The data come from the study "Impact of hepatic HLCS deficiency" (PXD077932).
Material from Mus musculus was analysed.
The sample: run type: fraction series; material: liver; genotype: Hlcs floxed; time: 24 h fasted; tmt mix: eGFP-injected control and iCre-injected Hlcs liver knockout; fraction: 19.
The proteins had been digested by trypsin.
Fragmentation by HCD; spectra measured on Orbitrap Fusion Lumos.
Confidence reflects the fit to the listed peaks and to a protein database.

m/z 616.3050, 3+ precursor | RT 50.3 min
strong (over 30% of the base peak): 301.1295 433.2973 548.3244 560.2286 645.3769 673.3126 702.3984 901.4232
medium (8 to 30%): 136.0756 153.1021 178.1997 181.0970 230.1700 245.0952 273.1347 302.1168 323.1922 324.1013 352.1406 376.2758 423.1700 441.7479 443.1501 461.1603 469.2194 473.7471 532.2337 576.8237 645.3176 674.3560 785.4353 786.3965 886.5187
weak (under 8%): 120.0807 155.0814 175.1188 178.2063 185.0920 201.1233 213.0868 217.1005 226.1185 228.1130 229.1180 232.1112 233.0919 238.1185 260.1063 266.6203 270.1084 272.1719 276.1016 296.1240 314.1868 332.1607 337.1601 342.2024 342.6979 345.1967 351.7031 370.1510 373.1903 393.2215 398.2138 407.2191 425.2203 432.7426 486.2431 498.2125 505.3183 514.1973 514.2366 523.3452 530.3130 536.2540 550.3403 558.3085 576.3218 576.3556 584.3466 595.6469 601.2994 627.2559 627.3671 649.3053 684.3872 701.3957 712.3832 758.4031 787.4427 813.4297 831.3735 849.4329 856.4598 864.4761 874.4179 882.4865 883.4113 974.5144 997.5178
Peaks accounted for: 376.2758 -> y1 +K(+229.16), 433.2973 -> y2 +G, 548.3244 -> y3 +D, 645.3769 -> y4 +P, 323.1922 -> y4^2, 702.3984 -> y5 +G, 351.7031 -> y5^2, 849.4329 -> y6 +M(+15.99), 425.2203 -> y6^2, 473.7471 -> y7^2 +P, 301.1295 -> b2 +HY, 461.1603 -> b3 +C(+57.02), 560.2286 -> b4 +V, 673.3126 -> b5 +I, 337.1601 -> b5^2, 786.3965 -> b6 +L, 901.4232 -> b7 +D, 530.3130 -> y3-H2O, 627.3671 -> y4-H2O, 314.1868 -> y4-H2O^2, 684.3872 -> y5-H2O, 342.6979 -> y5-H2O^2, 785.4353 -> y6-CH4SO, 393.2215 -> y6-CH4SO^2, 882.4865 -> y7-CH4SO, 441.7479 -> y7-CH4SO^2, 997.5178 -> y8-CH4SO, 443.1501 -> b3-H2O, 883.4113 -> b7-H2O, 273.1347 -> a2, 532.2337 -> a4, 645.3176 -> a5, 758.4031 -> a6, 155.0814 -> int(GP), 185.0920 -> int(DP-CO), 201.1233 -> int(LD-CO), 213.0868 -> int(DP), 217.1005 -> int(PM(+15.99)-CO), 229.1180 -> int(LD), 232.1112 -> int(C(+57.02)V-CO), 245.0952 -> int(PM(+15.99)), 260.1063 -> int(C(+57.02)V), 270.1084 -> int(GPD), 302.1168 -> int(PM(+15.99)G), 324.1013 -> int(YC(+57.02)), 342.2024 -> int(ILD), 373.1903 -> int(C(+57.02)VI), 423.1700 -> int(YC(+57.02)V), 514.1973 -> int(PM(+15.99)GPD), 536.2540 -> int(YC(+57.02)VI), 136.0756 -> imm(Y), 230.1700 -> tag ion
Assignment: HYC(+57.02)VILDPM(+15.99)GPDGK(+229.16)
Match confidence: firm
Other candidates: none
Elemental formula: C78[13C]4H128N19[15N]O24S2; Calculated monoisotopic mass: 1845.8956 Da; Mass error: -1.3 ppm; Cleavages seen: 12 of 13; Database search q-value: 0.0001; Protein match: Major vault protein (Mvp, Q9EQK5); Taxon: Mus musculus; Measured neutral mass: 1845.893 Da; Stretches of unproven order: H1-Y2